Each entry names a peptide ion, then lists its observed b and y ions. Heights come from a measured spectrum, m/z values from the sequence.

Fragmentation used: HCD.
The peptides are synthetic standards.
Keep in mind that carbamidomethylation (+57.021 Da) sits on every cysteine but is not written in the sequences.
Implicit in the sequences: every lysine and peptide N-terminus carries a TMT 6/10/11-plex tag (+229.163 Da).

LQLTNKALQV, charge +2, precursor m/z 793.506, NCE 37
> 246.145,40 [y_2]
> 343.254,679 [b_1]
> 471.313,639 [b_2]
> 578.876,579 [b_6²⁺]
> 584.397,290 [b_3]
> 614.395,999 [b_7²⁺]
> 670.937,769 [b_8²⁺]
> 685.445,180 [b_4]
> 734.966,619 [b_9²⁺]
> 787.524,110 [y_5]
> 799.488,140 [b_5]
> 901.567,120 [y_6]
> 1002.615,220 [y_7]
> 1115.699,120 [y_8]
> 1156.745,50 [b_6]
> 1227.782,50 [b_7]
> 1243.757,150 [y_9]
> 1340.867,20 [b_8]

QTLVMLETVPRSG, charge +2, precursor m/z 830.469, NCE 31
> 358.229,999 [b_1]
> 416.225,672 [y_4]
> 459.276,442 [b_2]
> 515.294,173 [y_5]
> 572.361,634 [b_3]
> 616.341,730 [y_6]
> 671.429,788 [b_4]
> 745.384,230 [y_7]
> 749.437,423 [b_11²⁺]
> 792.953,327 [b_12²⁺]
> 802.469,768 [b_5]
> 858.468,288 [y_8]
> 915.553,269 [b_6]
> 989.508,577 [y_9]
> 1044.596,538 [b_7]
> 1088.577,423 [y_10]
> 1145.644,288 [b_8]
> 1201.661,288 [y_11]
> 1244.712,115 [b_9]
> 1302.709,615 [y_12]

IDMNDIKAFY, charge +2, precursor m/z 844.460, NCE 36
> 343.254,180 [b_1]
> 458.281,490 [b_2]
> 589.322,90 [b_3]
> 644.870,480 [b_7²⁺]
> 680.389,400 [b_8²⁺]
> 703.365,120 [b_4]
> 753.923,270 [b_9²⁺]
> 757.445,200 [y_4]
> 818.392,999 [b_5]
> 870.529,430 [y_5]
> 931.476,260 [b_6]
> 985.556,70 [y_6]
> 1099.599,120 [y_7]
> 1230.639,210 [y_8]
> 1345.666,220 [y_9]

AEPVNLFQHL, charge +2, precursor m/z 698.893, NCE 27
> 269.161,999 [y_2]
> 301.207,40 [b_1]
> 397.219,160 [y_3]
> 430.250,200 [b_2]
> 544.288,110 [y_4]
> 626.371,90 [b_4]
> 633.346,999 [b_9²⁺]
> 657.372,30 [y_5]
> 740.414,220 [b_5]
> 771.415,40 [y_6]
> 853.498,270 [b_6]
> 967.536,70 [y_8]
> 1000.567,330 [b_7]
> 1096.579,10 [y_9]
> 1128.625,689 [b_8]

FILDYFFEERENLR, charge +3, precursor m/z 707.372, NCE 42
> 175.119,509 [y_1]
> 288.203,90 [y_2]
> 344.198,170 [y_5²⁺]
> 377.239,440 [b_1]
> 402.246,150 [y_3]
> 408.720,230 [y_6²⁺]
> 473.241,20 [y_7²⁺]
> 490.323,410 [b_2]
> 531.289,140 [y_4]
> 546.775,30 [y_8²⁺]
> 603.407,150 [b_3]
> 620.309,50 [y_9²⁺]
> 687.390,40 [y_5]
> 701.841,460 [y_10²⁺]
> 718.434,999 [b_4]
> 815.897,50 [y_12²⁺]
> 872.439,50 [y_13²⁺]
> 881.497,250 [b_5]
> 916.956,50 [b_12²⁺]
> 1028.565,70 [b_6]

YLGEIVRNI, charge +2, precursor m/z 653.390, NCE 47
> 132.102,40 [y_1]
> 246.145,40 [y_2]
> 393.234,410 [b_1]
> 402.246,60 [y_3]
> 501.314,130 [y_4]
> 506.318,160 [b_2]
> 563.339,290 [b_3]
> 614.398,80 [y_5]
> 692.382,999 [b_4]
> 800.462,100 [y_7]
> 805.466,240 [b_5]
> 904.534,70 [b_6]
> 913.547,50 [y_8]

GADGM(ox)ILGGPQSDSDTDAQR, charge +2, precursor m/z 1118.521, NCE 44
> 175.119,569 [y_1]
> 287.192,230 [b_1]
> 303.178,90 [y_2]
> 358.229,170 [b_2]
> 374.215,999 [y_3]
> 473.256,899 [b_3]
> 489.242,110 [y_4]
> 530.277,500 [b_4]
> 590.289,529 [y_5]
> 677.313,110 [b_5]
> 705.316,30 [y_6]
> 790.397,30 [b_6]
> 792.348,410 [y_7]
> 903.481,10 [b_7]
> 907.375,70 [y_8]
> 994.407,40 [y_9]
> 1219.519,40 [y_11]
> 1276.540,40 [y_12]
> 1333.562,60 [y_13]
> 1446.646,40 [y_14]

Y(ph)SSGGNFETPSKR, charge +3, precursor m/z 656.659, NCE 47
> 175.119,999 [y_1]
> 266.692,70 [y_2²⁺]
> 358.734,300 [y_4²⁺]
> 409.258,340 [y_5²⁺]
> 473.200,649 [b_1]
> 473.780,70 [y_6²⁺]
> 532.377,50 [y_2]
> 547.314,40 [y_7²⁺]
> 647.264,200 [b_3]
> 704.285,320 [b_4]
> 716.462,380 [y_4]
> 748.389,40 [y_12²⁺]
> 761.307,569 [b_5]
> 817.509,140 [y_5]
> 875.350,939 [b_6]
> 946.552,90 [y_6]
> 1022.418,80 [b_7]
> 1093.620,40 [y_7]
> 1151.461,80 [b_8]

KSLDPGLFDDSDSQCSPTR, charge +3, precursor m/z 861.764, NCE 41
> 175.119,300 [y_1]
> 276.167,30 [y_2]
> 294.218,120 [b_1²⁺]
> 337.734,250 [b_2²⁺]
> 373.219,180 [y_3]
> 394.276,120 [b_3²⁺]
> 451.789,999 [b_4²⁺]
> 460.251,120 [y_4]
> 500.316,80 [b_5²⁺]
> 528.826,180 [b_6²⁺]
> 585.368,40 [b_7²⁺]
> 587.428,160 [b_1]
> 620.282,70 [y_5]
> 674.460,130 [b_2]
> 716.416,20 [b_9²⁺]
> 748.341,30 [y_6]
> 787.544,40 [b_3]
> 835.373,310 [y_7]
> 902.571,260 [b_4]
> 950.400,30 [y_8]
> 1037.432,120 [y_9]
> 1056.645,30 [b_6]
> 1152.459,60 [y_10]
> 1267.486,30 [y_11]
> 1414.554,10 [y_12]
> 1681.712,20 [y_15]

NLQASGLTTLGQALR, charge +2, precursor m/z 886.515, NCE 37
> 175.119,500 [y_1]
> 288.203,80 [y_2]
> 344.213,999 [b_1]
> 359.240,70 [y_3]
> 457.297,579 [b_2]
> 487.299,30 [y_4]
> 544.320,150 [y_5]
> 585.356,779 [b_3]
> 656.393,370 [b_4]
> 657.404,150 [y_6]
> 743.425,250 [b_5]
> 758.452,100 [y_7]
> 800.446,300 [b_6]
> 859.500,210 [y_8]
> 913.530,280 [b_7]
> 972.584,70 [y_9]
> 1014.578,180 [b_8]
> 1029.605,270 [y_10]
> 1115.626,110 [b_9]
> 1116.637,509 [y_11]
> 1187.674,619 [y_12]
> 1228.710,80 [b_10]
> 1285.731,80 [b_11]
> 1315.733,460 [y_13]
> 1413.790,70 [b_12]
> 1428.817,340 [y_14]
> 1484.827,70 [b_13]